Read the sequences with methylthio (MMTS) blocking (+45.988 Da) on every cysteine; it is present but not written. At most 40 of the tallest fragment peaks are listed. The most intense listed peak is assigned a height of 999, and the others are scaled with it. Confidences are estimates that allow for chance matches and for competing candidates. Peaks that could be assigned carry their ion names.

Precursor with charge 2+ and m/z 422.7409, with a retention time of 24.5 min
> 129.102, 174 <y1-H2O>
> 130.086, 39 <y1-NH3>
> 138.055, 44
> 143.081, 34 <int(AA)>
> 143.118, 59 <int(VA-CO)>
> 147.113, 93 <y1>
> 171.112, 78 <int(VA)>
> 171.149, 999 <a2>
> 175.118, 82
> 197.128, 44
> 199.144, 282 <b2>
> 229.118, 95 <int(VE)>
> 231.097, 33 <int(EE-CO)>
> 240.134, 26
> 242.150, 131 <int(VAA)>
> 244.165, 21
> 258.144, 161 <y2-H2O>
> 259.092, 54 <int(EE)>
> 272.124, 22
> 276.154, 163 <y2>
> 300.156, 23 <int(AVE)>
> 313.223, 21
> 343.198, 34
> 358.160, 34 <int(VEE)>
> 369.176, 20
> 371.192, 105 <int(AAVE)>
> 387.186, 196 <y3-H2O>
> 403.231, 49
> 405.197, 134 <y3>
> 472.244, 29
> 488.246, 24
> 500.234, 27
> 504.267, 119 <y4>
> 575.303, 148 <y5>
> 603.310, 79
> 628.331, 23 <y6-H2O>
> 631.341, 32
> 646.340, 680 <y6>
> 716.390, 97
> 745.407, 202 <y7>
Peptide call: VVAAVEEK, probability 99%
Mods: none
Molecular formula: C37H65N9O13
Precursor error: -3.5 ppm
Backbone bonds with an ion: 7 of 7
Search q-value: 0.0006
Neutral mass: 843.467 Da
Stretches of unproven order: none

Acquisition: The sample material stems from Marchantia polymorpha. Digestion of the proteins employed trypsin. Mass spectrometer: Orbitrap Exploris 480. Fragmentation method: HCD.